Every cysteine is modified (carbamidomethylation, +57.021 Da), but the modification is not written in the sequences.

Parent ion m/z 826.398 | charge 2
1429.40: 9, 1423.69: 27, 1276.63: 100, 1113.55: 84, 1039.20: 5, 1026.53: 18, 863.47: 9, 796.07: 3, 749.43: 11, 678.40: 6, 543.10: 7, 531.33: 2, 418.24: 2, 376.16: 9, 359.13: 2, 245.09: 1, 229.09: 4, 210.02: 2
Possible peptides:
* NNFYSYNAFITAAR	99%
Elemental formula: C76H106N20O22
Calculated mass: 1650.7791 Da
Matched intensity: 91%
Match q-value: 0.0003
Measured neutral mass: 1650.781 Da
Stretches of unproven order: T11-R14
Peak assignments:
418.24 y4+
531.33 y5+
678.40 y6+
749.43 y7+
863.47 y8+
1026.53 y9+
1113.55 y10+
1276.63 y11+
1423.69 y12+
229.09 b2+
376.16 b3+
359.13 b3-NH3+

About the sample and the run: Digestion was done with trypsin. MS used: Q Exactive.